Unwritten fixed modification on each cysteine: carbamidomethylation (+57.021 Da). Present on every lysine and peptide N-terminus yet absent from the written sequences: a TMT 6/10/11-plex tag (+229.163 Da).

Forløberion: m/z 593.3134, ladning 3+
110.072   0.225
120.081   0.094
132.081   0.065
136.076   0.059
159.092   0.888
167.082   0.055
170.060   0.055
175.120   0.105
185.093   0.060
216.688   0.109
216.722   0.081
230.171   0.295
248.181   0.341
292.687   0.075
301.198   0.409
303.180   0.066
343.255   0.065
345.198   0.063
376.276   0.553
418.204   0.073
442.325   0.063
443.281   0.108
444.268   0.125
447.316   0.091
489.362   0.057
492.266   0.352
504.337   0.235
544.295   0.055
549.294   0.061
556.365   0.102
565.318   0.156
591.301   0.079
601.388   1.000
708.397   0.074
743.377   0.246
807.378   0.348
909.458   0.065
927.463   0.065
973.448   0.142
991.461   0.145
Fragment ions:
y1: 376.276
y2: 504.337
y3: 601.388
y3^2: 301.198
b1: 345.198
b2: 444.268
b3: 591.301
b5: 807.378
b7: 991.461
y3-17^2: 292.687
b5-64: 743.377
b7-64: 927.463
b7-18: 973.448
PS-18 internal: 167.082
PS internal: 185.093
imm(W): 159.092
whole tag: 230.171
ID: DVM[+15.9949]TDPSWPQK
Est. probability: 0.99
PTMs: oxidation on M3; Chemical formula: C73[13C]8H126N16[15N]2O24S; Calculated mass: 1776.9122 Da; Precursor mass error: +3.5 ppm; Bonds covered: 8 of 10; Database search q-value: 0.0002; Source protein: Collagen alpha-1(XV) chain (Col15a1, A6IJD5); Protein positions: 1310-1320; Taxon: Rattus norvegicus; Neutral mass: 1776.918 Da

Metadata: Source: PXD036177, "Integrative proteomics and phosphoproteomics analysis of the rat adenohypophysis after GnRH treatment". The biological source of the sample is Rattus norvegicus. Sample conditions: material: adenohypophysis; multiplexed conditions: negative control and GnRH (gonadorelin) treated. Enzymatic digestion was performed using trypsin. Instrument and fragmentation method: Q Exactive HF, HCD.